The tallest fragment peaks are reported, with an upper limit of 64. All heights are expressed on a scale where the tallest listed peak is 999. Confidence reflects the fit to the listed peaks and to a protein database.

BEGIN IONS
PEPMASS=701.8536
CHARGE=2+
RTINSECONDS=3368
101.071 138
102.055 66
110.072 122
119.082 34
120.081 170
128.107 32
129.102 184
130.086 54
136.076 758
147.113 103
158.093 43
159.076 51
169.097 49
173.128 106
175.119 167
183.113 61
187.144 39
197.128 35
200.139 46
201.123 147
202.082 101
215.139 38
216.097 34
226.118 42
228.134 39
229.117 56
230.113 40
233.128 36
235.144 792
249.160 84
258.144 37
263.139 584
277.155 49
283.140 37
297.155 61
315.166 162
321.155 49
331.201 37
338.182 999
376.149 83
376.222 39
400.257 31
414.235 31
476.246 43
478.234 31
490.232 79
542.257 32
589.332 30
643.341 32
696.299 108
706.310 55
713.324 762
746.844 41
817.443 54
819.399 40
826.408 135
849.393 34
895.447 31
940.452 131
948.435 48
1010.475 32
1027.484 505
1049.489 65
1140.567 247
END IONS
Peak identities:
y1 +R	175.119
y2 +Y	338.182
y5 +PYD	713.324
y6 +I	826.408
y7 +N	940.452
y8 +S	1027.484
y9 +I	1140.567
b2 +VY	263.139
b3 +I	376.222
y1-NH3	158.093
y2-NH3	321.155
y5-NH3	696.299
a2	235.144
internal-IS-CO	173.128
internal-IS-H2O	183.113
internal-NI-CO	200.139
internal-IS	201.123
internal-SN	202.082
internal-NI	228.134
internal-YI-CO	249.160
internal-YI	277.155
internal-ISN-H2O	297.155
internal-ISN	315.166
internal-PYD	376.149
imm(Y)	136.076
Best hit: VYISNIPYDYR, probability 0.99
Modifications: none; Molecular formula: C66H95N15O19; Monoisotopic mass: 1401.6929 Da; Explained intensity: 74%; Bonds covered: 7 of 10; From protein: FI21236p1 (rump, Q9VHC7); Taxon: Drosophila melanogaster; Observed mass: 1401.693 Da

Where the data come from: The material is from Drosophila melanogaster. Digestion: trypsin. Spectra were acquired by HCD fragmentation; the instrument was Q Exactive.